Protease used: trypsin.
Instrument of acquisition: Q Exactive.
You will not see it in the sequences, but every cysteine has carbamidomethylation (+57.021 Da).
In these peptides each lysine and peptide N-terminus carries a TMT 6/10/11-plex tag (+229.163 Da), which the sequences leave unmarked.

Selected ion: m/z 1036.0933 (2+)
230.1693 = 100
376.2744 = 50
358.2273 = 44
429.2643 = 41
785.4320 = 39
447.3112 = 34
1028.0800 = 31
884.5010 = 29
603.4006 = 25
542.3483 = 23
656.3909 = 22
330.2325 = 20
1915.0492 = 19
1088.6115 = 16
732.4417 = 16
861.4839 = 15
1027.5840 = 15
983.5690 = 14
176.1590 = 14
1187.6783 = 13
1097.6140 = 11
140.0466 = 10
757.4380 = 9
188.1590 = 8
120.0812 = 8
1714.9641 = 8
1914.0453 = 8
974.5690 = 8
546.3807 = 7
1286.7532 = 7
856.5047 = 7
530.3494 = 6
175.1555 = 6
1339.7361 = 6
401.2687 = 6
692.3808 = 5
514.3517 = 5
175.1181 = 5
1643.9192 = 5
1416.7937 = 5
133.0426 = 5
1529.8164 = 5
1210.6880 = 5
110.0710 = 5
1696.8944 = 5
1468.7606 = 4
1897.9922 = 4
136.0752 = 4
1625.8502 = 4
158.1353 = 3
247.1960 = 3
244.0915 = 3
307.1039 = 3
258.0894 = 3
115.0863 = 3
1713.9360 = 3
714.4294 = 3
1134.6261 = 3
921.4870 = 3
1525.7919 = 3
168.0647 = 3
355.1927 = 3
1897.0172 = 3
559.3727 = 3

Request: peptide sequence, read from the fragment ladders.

The precursor ion (m/z 1036.0933, charge 2+) has a neutral mass of 2070.172 Da.

With water plus a proton (19.018) as the starting point, the y ladder from the C-terminus reads:
y1 376.2744: +357.2566 = K(+229.16)
y2 447.3112: +71.0368 = A
y3 546.3807: +99.0695 = V
y4 603.4006: +57.0199 = G
y5 732.4417: +129.0411 = E
y6 861.4839: +129.0422 = E
y7 974.5690: +113.0851 = L/I
y8 1088.6115: +114.0425 = N
y9 1187.6783: +99.0668 = V
y10 1286.7532: +99.0749 = V
Delta (MH+ - last y): 784.43 = an unread stretch

b ladder (N-terminus first), start = proton (1.007):
b1 358.2273: +357.2200 = Q with the terminal +229.16
b2 429.2643: +71.0370 = A
b3 542.3483: +113.0840 = L/I
b4 656.3909: +114.0426 = N
b5 785.4320: +129.0411 = E
b6 884.5010: +99.0690 = V
b7 983.5690: +99.0680 = V
b8 1097.6140: +114.0450 = N
b9 1210.6880: +113.0740 = L/I
b10 1339.7361: +129.0481 = E
b12 1525.7919: +186.0558 = a gap that could be A + D, or E + G
Last b ion to whole peptide (MH+, less water): 527.38 = an unread stretch

Sequence matched: QALNEVVNLEEGVAK (theoretical mass 2070.173 Da). The masses do not tell L from I, so that choice is not read from the ladders.

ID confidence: confident, 99%
Matched peaks: 230.1693 whole tag | 376.2744 y1 | 358.2273 b1 | 429.2643 b2 | 785.4320 b5 | 447.3112 y2 | 1028.0800 precursor-NH3^2 13C | 884.5010 b6 | 603.4006 y4 | 542.3483 b3 | 656.3909 b4 | 330.2325 a1 | 1088.6115 y8 | 732.4417 y5 | 861.4839 y6 | 1027.5840 precursor-NH3^2 | 983.5690 b7 | 1187.6783 y9 | 1097.6140 b8 | 757.4380 a5 | 974.5690 y7 | 546.3807 y3 | 1286.7532 y10 | 856.5047 a6 | 1339.7361 b10 | 401.2687 a2 | 514.3517 a3 | 1210.6880 b9 | 244.0915 internal NE | 714.4294 y5-H2O | 1525.7919 b12